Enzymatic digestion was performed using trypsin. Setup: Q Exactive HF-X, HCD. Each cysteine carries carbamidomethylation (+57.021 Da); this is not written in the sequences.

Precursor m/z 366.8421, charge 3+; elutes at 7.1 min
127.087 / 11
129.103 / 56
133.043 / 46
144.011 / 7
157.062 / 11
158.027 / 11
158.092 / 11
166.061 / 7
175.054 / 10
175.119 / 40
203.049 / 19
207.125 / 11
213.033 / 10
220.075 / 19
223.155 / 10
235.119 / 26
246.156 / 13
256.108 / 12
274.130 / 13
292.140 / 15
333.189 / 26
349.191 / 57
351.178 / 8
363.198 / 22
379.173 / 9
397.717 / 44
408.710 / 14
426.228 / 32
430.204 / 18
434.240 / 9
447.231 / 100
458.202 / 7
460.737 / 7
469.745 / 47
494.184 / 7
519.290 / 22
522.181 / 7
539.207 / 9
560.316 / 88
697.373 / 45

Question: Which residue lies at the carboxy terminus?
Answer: Arginine, symbol R.

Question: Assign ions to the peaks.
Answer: 133.043: a1 | 158.092: y1-NH3 | 175.119: y1 | 207.125: int(PH-CO) | 220.075: a2 | 235.119: int(PH) | 246.156: y2 | 292.140: int(GPH) | 333.189: y3 | 349.191: y6 2+ | 379.173: int(SGPH) | 397.717: y7 2+ | 426.228: y8 2+ | 430.204: y4-NH3 | 447.231: y4 | 460.737: y9-H2O 2+ | 469.745: y9 2+ | 539.207: b5 | 560.316: y5 | 697.373: y6

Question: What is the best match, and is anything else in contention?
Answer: CSGPHINSAR
Probability: 99%

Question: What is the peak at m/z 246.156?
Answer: m/z 246.156 is labelled y2, which refers to the last 2 residues (AR), charge 1+.

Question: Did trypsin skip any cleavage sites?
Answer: None.

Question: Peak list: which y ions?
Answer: y1, y2, y3, y4, y5, y6, y7, y8 and y9.

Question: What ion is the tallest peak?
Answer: m/z 447.231 represents y4, namely the last 4 residues (NSAR), charge 1+.